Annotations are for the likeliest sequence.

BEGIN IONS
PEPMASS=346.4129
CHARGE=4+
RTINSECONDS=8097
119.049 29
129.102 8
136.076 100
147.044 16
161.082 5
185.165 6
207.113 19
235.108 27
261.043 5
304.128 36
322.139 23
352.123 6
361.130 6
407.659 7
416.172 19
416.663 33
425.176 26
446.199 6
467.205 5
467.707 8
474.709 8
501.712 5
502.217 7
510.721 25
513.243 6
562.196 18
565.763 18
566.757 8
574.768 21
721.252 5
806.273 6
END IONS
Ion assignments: y1-H2O = 129.102, Y immonium = 136.076, a2 = 207.113, b2 = 235.108, b3-H2O = 304.128, b3 = 322.139, y7-H2O(2+) = 416.172, y7-NH3(2+) = 416.663, y7(2+) = 425.176, y8(2+) = 474.709, y10-H2O(2+) = 565.763, y10(2+) = 574.768
Plausible peptides: {"YASLVPFFGSEK and a calcium ion in place of two protons (+37.947 Da), position not fixed by the fragments": 0.40}

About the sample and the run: Recorded for this sample: organism: microbial mat metagenome (Epsilon- and Gammaproteobacteria); material: filamentous microbial biofilm; setting: shallow-water marine gas vent, about 3 m depth; extract: total protein, Laemmli buffer and urea, in-gel trypsin digest; method: label-free nanoLC-MS/MS, C18, Q Exactive HF, data-dependent acquisition. The digesting enzyme was trypsin.